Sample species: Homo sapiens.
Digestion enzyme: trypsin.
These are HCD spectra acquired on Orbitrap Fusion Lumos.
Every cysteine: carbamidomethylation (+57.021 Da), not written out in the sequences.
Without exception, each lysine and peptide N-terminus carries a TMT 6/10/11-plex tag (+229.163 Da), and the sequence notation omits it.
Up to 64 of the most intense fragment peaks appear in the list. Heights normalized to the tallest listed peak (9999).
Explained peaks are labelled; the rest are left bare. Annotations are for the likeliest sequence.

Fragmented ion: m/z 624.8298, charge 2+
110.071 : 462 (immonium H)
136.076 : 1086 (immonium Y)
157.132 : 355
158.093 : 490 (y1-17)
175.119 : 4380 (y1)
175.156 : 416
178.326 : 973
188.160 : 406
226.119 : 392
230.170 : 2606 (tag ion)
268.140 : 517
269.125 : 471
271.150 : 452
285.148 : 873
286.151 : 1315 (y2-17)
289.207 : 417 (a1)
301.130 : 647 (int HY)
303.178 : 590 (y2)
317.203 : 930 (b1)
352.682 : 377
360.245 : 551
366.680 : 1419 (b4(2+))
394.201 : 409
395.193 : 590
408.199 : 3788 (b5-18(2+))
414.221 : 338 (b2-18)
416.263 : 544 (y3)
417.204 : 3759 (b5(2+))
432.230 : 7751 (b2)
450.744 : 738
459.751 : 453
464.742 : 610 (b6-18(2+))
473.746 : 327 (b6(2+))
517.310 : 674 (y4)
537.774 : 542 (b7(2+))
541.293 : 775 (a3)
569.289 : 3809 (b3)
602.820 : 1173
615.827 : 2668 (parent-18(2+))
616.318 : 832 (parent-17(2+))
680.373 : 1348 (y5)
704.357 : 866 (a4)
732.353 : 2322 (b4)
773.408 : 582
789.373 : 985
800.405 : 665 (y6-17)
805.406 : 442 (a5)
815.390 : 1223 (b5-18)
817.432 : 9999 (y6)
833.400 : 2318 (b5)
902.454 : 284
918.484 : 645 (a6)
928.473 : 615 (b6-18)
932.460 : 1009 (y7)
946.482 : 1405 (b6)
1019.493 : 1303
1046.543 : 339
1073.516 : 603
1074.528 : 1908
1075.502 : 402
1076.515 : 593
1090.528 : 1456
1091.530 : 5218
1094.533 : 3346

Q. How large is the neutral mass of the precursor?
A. Mass (neutral) 1247.645 Da, computed as (m/z − 1.00728) × 2.

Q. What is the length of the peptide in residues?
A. Number of residues: 8.

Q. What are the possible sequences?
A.
#1 SDHYTIQR | 0.99

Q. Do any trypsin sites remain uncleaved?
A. No.

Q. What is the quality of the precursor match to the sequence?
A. theoretical_mz=624.8303; error=-0.9 ppm.